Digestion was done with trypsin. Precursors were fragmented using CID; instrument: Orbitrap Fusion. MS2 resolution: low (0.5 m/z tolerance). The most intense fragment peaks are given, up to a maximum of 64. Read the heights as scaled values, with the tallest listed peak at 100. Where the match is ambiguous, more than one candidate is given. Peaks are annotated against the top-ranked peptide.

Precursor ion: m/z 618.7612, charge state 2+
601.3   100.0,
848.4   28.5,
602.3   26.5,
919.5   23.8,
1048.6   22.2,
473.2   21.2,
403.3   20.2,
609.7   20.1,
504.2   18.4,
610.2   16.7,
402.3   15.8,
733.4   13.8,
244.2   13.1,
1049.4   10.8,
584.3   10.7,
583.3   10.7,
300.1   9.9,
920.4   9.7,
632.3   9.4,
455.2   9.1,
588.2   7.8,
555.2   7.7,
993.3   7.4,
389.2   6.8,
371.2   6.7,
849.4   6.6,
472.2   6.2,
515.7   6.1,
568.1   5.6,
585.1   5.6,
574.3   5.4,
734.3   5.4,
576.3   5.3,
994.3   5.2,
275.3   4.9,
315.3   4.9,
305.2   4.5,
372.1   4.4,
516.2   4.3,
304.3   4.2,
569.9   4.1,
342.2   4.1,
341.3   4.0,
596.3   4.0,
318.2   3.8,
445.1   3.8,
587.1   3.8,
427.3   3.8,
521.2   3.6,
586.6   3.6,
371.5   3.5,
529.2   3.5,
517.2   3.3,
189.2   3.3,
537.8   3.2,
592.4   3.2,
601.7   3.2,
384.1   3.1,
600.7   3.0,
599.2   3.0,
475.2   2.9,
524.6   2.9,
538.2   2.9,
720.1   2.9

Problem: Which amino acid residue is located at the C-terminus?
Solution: K (lysine).

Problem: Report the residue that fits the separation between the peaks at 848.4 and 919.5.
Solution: Peak-to-peak difference 71.1; matches alanine (A), residue mass 71.0.

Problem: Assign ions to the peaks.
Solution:
y2 244.2
y3 315.3
y4 402.3
y6 632.3
y7 733.4
y8 848.4
y9 919.5
y10 1048.6
b2 189.2
b3 318.2
b4 389.2
b5 504.2
b10 993.3
b3-18 300.1
b4-18 371.2
parent-18^2+ 609.7
y7 iso1 734.3
y8 iso1 849.4
y9 iso1 920.4
b10 iso1 994.3
y10 iso1 1049.4

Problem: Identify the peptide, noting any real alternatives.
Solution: TSEADTDDSAPK
Conf.: 99%